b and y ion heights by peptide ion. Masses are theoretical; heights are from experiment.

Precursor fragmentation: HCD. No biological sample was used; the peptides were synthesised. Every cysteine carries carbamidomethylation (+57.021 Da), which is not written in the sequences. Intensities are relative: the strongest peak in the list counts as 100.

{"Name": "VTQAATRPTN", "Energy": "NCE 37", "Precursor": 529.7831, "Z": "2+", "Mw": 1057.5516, "ms2": {"133.061": [9.07, "y1"], "201.123": [15.32, "b2"], "234.108": [3.65, "y2"], "329.182": [7.60, "b3"], "330.177": [2.28, "y6++"], "331.161": [19.81, "y3"], "400.219": [9.81, "b4"], "471.256": [1.74, "b5"], "487.262": [14.32, "y4"], "588.310": [37.48, "y5"], "659.347": [66.65, "y6"], "728.405": [4.16, "b7"], "730.384": [100.00, "y7"], "858.443": [38.45, "y8"], "959.490": [8.90, "y9"]}}

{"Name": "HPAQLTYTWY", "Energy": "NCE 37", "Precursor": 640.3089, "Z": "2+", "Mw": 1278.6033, "ms2": {"182.081": [59.52, "y1"], "235.119": [100.00, "b2"], "274.153": [1.88, "b5++"], "306.156": [11.29, "b3"], "324.677": [10.72, "b6++"], "368.160": [19.63, "y2"], "434.215": [31.05, "b4"], "456.732": [2.05, "b8++"], "547.299": [29.15, "b5"], "648.346": [28.83, "b6"], "811.410": [24.61, "b7"], "912.457": [20.87, "b8"]}}

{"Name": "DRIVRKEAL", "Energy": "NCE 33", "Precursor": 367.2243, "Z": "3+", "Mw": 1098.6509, "ms2": {"132.102": [65.48, "y1"], "203.139": [9.92, "y2"], "272.135": [21.14, "b2"], "320.698": [20.59, "b5++"], "384.746": [75.93, "b6++"], "414.769": [3.14, "y7++"], "449.267": [100.00, "b7++"], "484.288": [10.49, "b4"], "484.785": [25.76, "b8++"], "616.378": [3.65, "y5"], "640.389": [8.69, "b5"], "715.446": [6.63, "y6"]}}

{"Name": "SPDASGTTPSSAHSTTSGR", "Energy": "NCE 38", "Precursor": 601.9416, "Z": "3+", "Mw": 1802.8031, "ms2": {"175.119": [18.10, "y1"], "185.092": [62.30, "b2"], "300.119": [72.22, "b3"], "319.172": [10.42, "y3"], "371.156": [21.28, "b4"], "373.183": [23.51, "y7++"], "420.220": [10.02, "y4"], "452.218": [13.50, "y9++"], "495.734": [17.27, "y10++"], "515.210": [6.91, "b6"], "521.268": [20.59, "y5"], "544.260": [100.00, "y11++"], "594.784": [17.83, "y12++"], "608.300": [63.28, "y6"], "673.818": [10.12, "y14++"], "717.334": [20.78, "y15++"], "745.359": [49.56, "y7"], "752.853": [11.74, "y16++"], "810.366": [9.07, "y17++"], "816.396": [19.17, "y8"], "903.428": [21.18, "y9"], "990.460": [26.27, "y10"], "1087.513": [97.80, "y11"], "1188.560": [12.94, "y12"]}}

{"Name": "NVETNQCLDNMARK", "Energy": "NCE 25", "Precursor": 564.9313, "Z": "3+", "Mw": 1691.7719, "ms2": {"147.113": [0.87, "y1"], "214.119": [14.07, "b2"], "303.214": [0.83, "y2"], "310.171": [0.77, "y5++"], "343.161": [2.44, "b3"], "374.251": [0.69, "y3"], "424.226": [0.41, "y7++"], "504.242": [1.82, "y8++"], "505.292": [0.82, "y4"], "568.271": [2.70, "y9++"], "619.334": [2.99, "y5"], "625.292": [5.28, "y10++"], "675.816": [26.20, "y11++"], "734.361": [2.66, "y6"], "740.338": [100.00, "y12++"], "789.872": [3.93, "y13++"], "847.445": [1.61, "y7"], "1007.476": [1.72, "y8"], "1135.535": [0.33, "y9"]}}

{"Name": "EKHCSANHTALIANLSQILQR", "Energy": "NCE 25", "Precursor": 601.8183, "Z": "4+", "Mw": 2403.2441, "ms2": {"175.119": [9.16, "y1"], "208.634": [1.26, "y3++"], "258.145": [1.31, "b2"], "265.176": [4.12, "y4++"], "303.178": [15.47, "y2"], "329.206": [5.28, "y5++"], "372.722": [8.24, "y6++"], "416.262": [49.19, "y3"], "417.196": [1.25, "b11+++"], "429.264": [4.36, "y7++"], "454.891": [1.59, "b12+++"], "478.570": [5.43, "b13+++"], "482.706": [1.25, "b8++"], "486.285": [1.20, "y8++"], "516.584": [17.91, "b14+++"], "529.346": [44.73, "y4"], "533.230": [1.43, "b9++"], "554.279": [9.16, "b15+++"], "568.749": [2.82, "b10++"], "583.290": [13.46, "b16+++"], "625.291": [18.64, "b11++"], "625.976": [1.66, "b17+++"], "657.404": [51.17, "y5"], "663.671": [3.20, "b18+++"], "681.833": [25.78, "b12++"], "717.351": [32.98, "b13++"], "744.436": [48.54, "y6"], "774.373": [100.00, "b14++"], "830.915": [17.68, "b15++"], "857.520": [3.30, "y7"], "874.431": [6.37, "b16++"], "938.460": [11.08, "b17++"], "971.563": [2.12, "y8"], "995.002": [1.50, "b18++"]}}

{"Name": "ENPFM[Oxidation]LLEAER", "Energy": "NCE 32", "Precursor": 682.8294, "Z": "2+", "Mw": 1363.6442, "ms2": {"175.119": [18.59, "y1"], "244.093": [23.54, "b2"], "304.162": [7.07, "y2"], "341.146": [2.85, "b3"], "365.708": [0.37, "y6++"], "375.199": [28.71, "y3"], "439.226": [3.46, "y7++"], "488.214": [2.08, "b4"], "504.241": [46.90, "y4"], "512.760": [9.50, "y8++"], "561.287": [100.00, "y9++"], "617.325": [59.81, "y5"], "635.249": [1.87, "b5"], "730.409": [71.09, "y6"], "748.333": [1.81, "b6"], "861.417": [0.80, "b7"], "877.445": [49.15, "y7"], "1024.513": [21.98, "y8"], "1121.566": [22.77, "y9"]}}

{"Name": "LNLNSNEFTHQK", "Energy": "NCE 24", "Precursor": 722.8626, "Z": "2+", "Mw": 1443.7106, "ms2": {"147.113": [12.46, "y1"], "228.134": [100.00, "b2"], "275.171": [22.08, "y2"], "341.218": [26.34, "b3"], "412.230": [21.97, "y3"], "452.220": [1.55, "y7++"], "455.261": [10.71, "b4"], "495.736": [2.26, "y8++"], "513.278": [21.23, "y4"], "542.293": [6.01, "b5"], "552.757": [15.61, "y9++"], "609.299": [80.81, "y10++"], "649.810": [6.27, "b11++"], "656.336": [3.75, "b6"], "660.346": [21.55, "y5"], "666.321": [51.66, "y11++"], "785.379": [5.83, "b7"], "789.389": [13.38, "y6"], "903.432": [21.61, "y7"], "932.447": [2.73, "b8"], "990.464": [47.63, "y8"], "1033.495": [2.89, "b9"], "1104.507": [61.57, "y9"], "1170.554": [13.46, "b10"], "1217.591": [32.96, "y10"], "1298.612": [8.83, "b11"]}}

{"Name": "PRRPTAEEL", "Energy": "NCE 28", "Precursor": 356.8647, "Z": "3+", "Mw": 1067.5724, "ms2": {"132.102": [27.08, "y1"], "205.635": [0.48, "b3++"], "254.161": [1.97, "b2"], "304.685": [3.39, "b5++"], "340.204": [37.13, "b6++"], "404.725": [100.00, "b7++"], "410.262": [2.49, "b3"], "469.246": [96.97, "b8++"], "679.400": [0.42, "b6"], "808.442": [1.58, "b7"]}}

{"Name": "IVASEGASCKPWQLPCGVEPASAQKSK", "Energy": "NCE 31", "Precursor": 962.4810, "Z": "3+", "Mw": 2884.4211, "ms2": {"147.113": [1.35, "y1"], "213.160": [72.22, "b2"], "234.145": [7.26, "y2"], "284.197": [25.78, "b3"], "362.240": [10.02, "y3"], "371.229": [8.31, "b4"], "408.732": [5.31, "y8++"], "490.298": [6.34, "y4"], "500.271": [2.13, "b5"], "557.293": [4.27, "b6"], "561.336": [5.01, "y5"], "628.330": [6.73, "b7"], "631.314": [5.63, "y12++"], "648.367": [12.85, "y6"], "679.840": [90.67, "y13++"], "707.843": [5.42, "b13++"], "715.362": [2.25, "b8"], "719.405": [2.41, "y7"], "736.382": [14.89, "y14++"], "764.385": [7.86, "b14++"], "800.412": [2.08, "y15++"], "816.457": [79.79, "y8"], "875.393": [1.82, "b9"], "893.451": [2.08, "y16++"], "921.437": [1.56, "b17++"], "941.978": [6.56, "y17++"], "945.500": [34.28, "y9"], "1003.488": [4.24, "b10"], "1006.025": [6.16, "y18++"], "1044.568": [6.19, "y10"], "1086.040": [7.93, "y19++"], "1100.541": [1.73, "b11"], "1101.590": [24.45, "y11"], "1129.556": [14.49, "y20++"], "1165.075": [5.02, "y21++"], "1193.586": [29.91, "y22++"], "1258.107": [8.61, "y23++"], "1261.620": [13.20, "y12"], "1262.602": [9.76, "b24++"], "1286.620": [7.28, "b12"], "1301.623": [16.26, "y24++"], "1337.142": [32.28, "y25++"], "1358.673": [100.00, "y13"], "1386.676": [2.05, "y26++"], "1414.678": [7.60, "b13"], "1471.757": [12.59, "y14"], "1527.762": [12.54, "b14"]}}

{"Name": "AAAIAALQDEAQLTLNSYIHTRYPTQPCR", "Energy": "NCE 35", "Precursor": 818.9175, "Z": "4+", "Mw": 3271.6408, "ms2": {"143.081": [50.05, "b2"], "175.119": [38.94, "y1"], "214.119": [100.00, "b3"], "327.203": [44.38, "b4"], "398.240": [24.10, "b5"], "469.277": [20.80, "b6"], "589.790": [9.42, "y9++"], "658.320": [14.62, "y10++"], "714.862": [13.31, "y11++"], "758.361": [11.98, "y6"], "839.910": [24.16, "y13++"], "896.931": [36.79, "y14++"], "953.473": [36.28, "y15++"], "954.489": [23.72, "b10"], "1003.997": [69.19, "y16++"], "1060.539": [45.61, "y17++"], "1124.568": [22.60, "y18++"], "1153.585": [11.11, "b12"], "1160.087": [18.99, "y19++"], "1282.122": [20.90, "y21++"]}}

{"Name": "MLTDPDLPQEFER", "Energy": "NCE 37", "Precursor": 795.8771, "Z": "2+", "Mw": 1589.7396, "ms2": {"175.119": [46.66, "y1"], "245.132": [33.33, "b2"], "304.162": [10.65, "y2"], "451.230": [12.23, "y3"], "805.384": [88.38, "y6"], "918.468": [76.51, "y7"], "1033.495": [13.76, "y8"], "1130.548": [100.00, "y9"], "1245.575": [13.76, "y10"]}}

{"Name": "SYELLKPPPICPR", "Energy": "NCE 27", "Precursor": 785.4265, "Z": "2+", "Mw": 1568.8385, "ms2": {"251.103": [5.06, "b2"], "272.172": [0.88, "y2"], "380.145": [18.68, "b3"], "418.726": [4.31, "y7++"], "482.773": [5.21, "y8++"], "493.229": [27.78, "b4"], "595.858": [1.97, "y10++"], "606.313": [14.61, "b5"], "642.339": [0.92, "y5"], "660.379": [1.87, "y11++"], "739.392": [6.01, "y6"], "831.461": [2.41, "b7"], "836.445": [100.00, "y7"], "964.540": [11.10, "y8"], "1077.624": [3.59, "y9"], "1138.651": [0.72, "b10"]}}